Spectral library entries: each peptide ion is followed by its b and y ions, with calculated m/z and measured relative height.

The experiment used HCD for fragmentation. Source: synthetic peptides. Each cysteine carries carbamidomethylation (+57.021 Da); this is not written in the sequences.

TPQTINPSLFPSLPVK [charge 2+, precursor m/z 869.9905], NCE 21
147.1128 : 5 y1
199.1077 : 6 b2
327.1663 : 3 b3
343.2340 : 45 y3
428.2140 : 20 b4
456.3181 : 2 y4
541.2980 : 65 b5
640.4028 : 56 y6
655.3409 : 73 b6
752.3937 : 3 b7
770.9403 : 45 y14^2
787.4713 : 28 y7
819.4667 : 20 y15^2
839.4258 : 2 b8
900.5553 : 3 y8
952.5098 : 19 b9
987.5873 : 8 y9
1084.6401 : 99 y10
1099.5782 : 26 b10
1198.6830 : 100 y11
1311.7671 : 15 y12
1396.7471 : 18 b13
1412.8148 : 11 y13

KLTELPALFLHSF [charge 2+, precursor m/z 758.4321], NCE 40
166.0863 : 7 y1
242.1863 : 33 b2
253.1183 : 13 y2
341.7103 : 2 b6^2
343.2340 : 9 b3
390.1772 : 100 y3
472.2766 : 13 b4
503.2613 : 17 y4
585.3607 : 24 b5
650.3297 : 11 y5
753.4505 : 19 b7
763.4138 : 6 y6
834.4509 : 4 y7
866.5346 : 26 b8
931.5036 : 22 y8
1013.6030 : 19 b9
1044.5876 : 4 y9
1126.6870 : 9 b10
1274.6780 : 4 y11

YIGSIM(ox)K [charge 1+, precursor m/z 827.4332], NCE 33
147.1128 : 8 y1
277.1547 : 45 b2
294.1482 : 100 y2
334.1761 : 19 b3
407.2323 : 27 y3
421.2082 : 53 b4
494.2643 : 18 y4
534.2922 : 13 b5
551.2858 : 46 y5
664.3698 : 7 y6
681.3276 : 3 b6

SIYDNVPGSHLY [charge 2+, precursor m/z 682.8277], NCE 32
182.0812 : 2 y1
201.1234 : 27 b2
295.1652 : 3 y2
337.1689 : 2 y6^2
364.1867 : 3 b3
432.2242 : 16 y3
479.2137 : 4 b4
501.2380 : 1 y9^2
519.2562 : 5 y4
576.2776 : 5 y5
593.2566 : 3 b5
673.3304 : 100 y6
692.3250 : 4 b6
772.3988 : 7 y7
886.4418 : 4 y8
1001.4687 : 7 y9
1164.5320 : 10 y10

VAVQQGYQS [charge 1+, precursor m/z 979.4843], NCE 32
171.1128 : 100 b2
234.1084 : 44 y2
270.1812 : 57 b3
397.1718 : 16 y3
398.2398 : 63 b4
454.1932 : 3 y4
526.2984 : 37 b5
582.2518 : 39 y5
583.3198 : 36 b6
710.3104 : 13 y6
746.3832 : 24 b7
809.3788 : 5 y7
874.4418 : 5 b8

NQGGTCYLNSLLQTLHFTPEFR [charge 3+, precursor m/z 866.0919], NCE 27
175.1190 : 5 y1
243.1088 : 54 b2
300.1302 : 6 b3
322.1874 : 14 y2
458.1994 : 4 b5
548.2827 : 14 y4
574.2984 : 2 y9^2
649.3304 : 11 y5
694.8697 : 10 y11^2
751.4117 : 5 y12^2
781.2933 : 4 b7
794.9277 : 12 y13^2
796.3988 : 12 y6
851.9492 : 35 y14^2
908.4912 : 32 y15^2
933.4577 : 21 y7
990.0229 : 32 y16^2
1046.5417 : 6 y8
1070.0382 : 35 y17^2
1120.5620 : 11 y18^2
1147.5895 : 6 y9
1149.0728 : 26 y19^2
1177.5835 : 100 y20^2
1275.6481 : 7 y10
1388.7321 : 10 y11
1588.8481 : 4 y13

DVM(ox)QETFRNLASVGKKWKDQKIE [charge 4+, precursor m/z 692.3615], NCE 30
148.0604 : 42 y1
215.1026 : 42 b2
261.1445 : 32 y2
362.1380 : 21 b3
389.2395 : 5 y3
517.2980 : 16 y4
537.8007 : 5 y8^2
569.2533 : 11 b9^2
625.7953 : 11 b10^2
634.0303 : 11 y16^3
683.0531 : 5 y17^3
716.7357 : 26 y18^3
723.4092 : 32 y12^2
758.9277 : 37 y13^2
759.7499 : 32 y19^3
760.4199 : 32 y6
802.4360 : 89 y20^3
851.4478 : 100 y21^3
872.4912 : 11 y15^2
946.4993 : 11 y7
1074.5942 : 11 y8

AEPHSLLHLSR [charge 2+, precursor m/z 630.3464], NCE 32
175.1190 : 6 y1
201.0870 : 6 b2
262.1510 : 4 y2
375.2350 : 6 y3
413.2507 : 2 y7^2
435.1987 : 3 b4
481.7802 : 38 y8^2
512.2939 : 15 y4
522.2307 : 2 b5
530.3065 : 100 y9^2
594.8278 : 1 y10^2
625.3780 : 14 y5
635.3148 : 1 b6
738.4621 : 17 y6
748.3988 : 1 b7
825.4941 : 67 y7
962.5530 : 15 y8
1059.6058 : 16 y9

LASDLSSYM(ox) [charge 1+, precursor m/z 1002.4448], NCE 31
166.0532 : 85 y1
185.1284 : 19 b2
272.1605 : 11 b3
329.1166 : 100 y2
387.1874 : 72 b4
416.1486 : 31 y3
500.2715 : 29 b5
503.1806 : 43 y4
587.3035 : 14 b6
616.2647 : 8 y5
674.3356 : 9 b7
818.3237 : 5 y7
837.3989 : 5 b8